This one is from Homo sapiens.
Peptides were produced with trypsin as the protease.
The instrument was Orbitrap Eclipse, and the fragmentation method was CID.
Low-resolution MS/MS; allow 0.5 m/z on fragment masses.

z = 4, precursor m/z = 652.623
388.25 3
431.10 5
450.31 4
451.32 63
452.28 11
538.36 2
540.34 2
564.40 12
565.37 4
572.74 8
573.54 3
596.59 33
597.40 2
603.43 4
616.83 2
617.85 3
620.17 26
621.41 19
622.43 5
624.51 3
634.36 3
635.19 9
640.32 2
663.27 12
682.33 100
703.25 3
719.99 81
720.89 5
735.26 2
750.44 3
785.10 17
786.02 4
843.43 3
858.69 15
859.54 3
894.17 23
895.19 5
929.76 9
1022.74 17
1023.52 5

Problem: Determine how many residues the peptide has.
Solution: Residues: 18.

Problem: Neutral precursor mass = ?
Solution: 2606.463 Da, from (m/z − 1.00728) × 4.

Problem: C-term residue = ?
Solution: The residue is lysine (K).

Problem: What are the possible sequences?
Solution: (+304.21)-TSQDLIHQLEVFAAEGLK(+304.21), 99%

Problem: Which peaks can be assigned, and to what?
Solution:
| m/z | ion |
|---|---|
| 451.32 | y1 |
| 564.40 | y2 |
| 750.44 | y4 |
| 634.36 | y9^2+ |
| 663.27 | y15^3+ |
| 785.10 | b11^2+ |
| 858.69 | b12^2+ |
| 894.17 | b13^2+ |
| 929.76 | b14^2+ |
| 1022.74 | b16^2+ |
| 452.28 | y1 iso1 |
| 565.37 | y2 iso1 |